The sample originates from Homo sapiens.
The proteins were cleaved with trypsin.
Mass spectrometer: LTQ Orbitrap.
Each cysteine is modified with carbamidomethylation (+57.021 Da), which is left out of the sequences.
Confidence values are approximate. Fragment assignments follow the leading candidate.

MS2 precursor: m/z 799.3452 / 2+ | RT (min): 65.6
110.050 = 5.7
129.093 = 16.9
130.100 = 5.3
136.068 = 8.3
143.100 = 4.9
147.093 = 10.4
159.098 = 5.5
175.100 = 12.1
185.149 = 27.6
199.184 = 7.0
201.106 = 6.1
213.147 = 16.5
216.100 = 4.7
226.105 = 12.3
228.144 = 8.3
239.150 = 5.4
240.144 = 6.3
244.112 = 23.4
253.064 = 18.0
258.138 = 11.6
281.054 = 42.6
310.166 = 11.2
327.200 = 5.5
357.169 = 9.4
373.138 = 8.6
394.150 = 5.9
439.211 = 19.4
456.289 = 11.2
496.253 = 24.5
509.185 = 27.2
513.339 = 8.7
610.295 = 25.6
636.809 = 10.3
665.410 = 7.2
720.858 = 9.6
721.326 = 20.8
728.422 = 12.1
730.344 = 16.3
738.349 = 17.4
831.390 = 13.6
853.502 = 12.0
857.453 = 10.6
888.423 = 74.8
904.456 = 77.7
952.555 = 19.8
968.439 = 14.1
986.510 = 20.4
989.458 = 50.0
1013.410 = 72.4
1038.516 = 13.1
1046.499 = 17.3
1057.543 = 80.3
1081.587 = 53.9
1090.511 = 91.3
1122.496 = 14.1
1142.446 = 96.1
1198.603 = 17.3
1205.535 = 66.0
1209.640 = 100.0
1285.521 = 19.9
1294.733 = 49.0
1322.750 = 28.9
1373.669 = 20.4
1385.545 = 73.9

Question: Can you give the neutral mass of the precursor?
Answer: The calculation (m/z − 1.00728) × 2 returns 1596.676 Da.

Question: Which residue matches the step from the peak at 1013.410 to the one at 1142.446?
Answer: The spacing of 129.036 matches glutamate (E), whose residue mass is 129.043.

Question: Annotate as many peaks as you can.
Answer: {"y8": 1142.446, "y10": 1385.545, "y7": 1013.410, "y4": 610.295, "y3": 496.253, "y5-NH3": 721.326, "b4-NH3": 439.211, "y5": 738.349, "b3": 327.200}

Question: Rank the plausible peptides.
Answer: VLNEECDQNWYK
Confidence: very strong, 99%

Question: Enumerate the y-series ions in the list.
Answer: y3, y4, y5, y7, y8 and y10.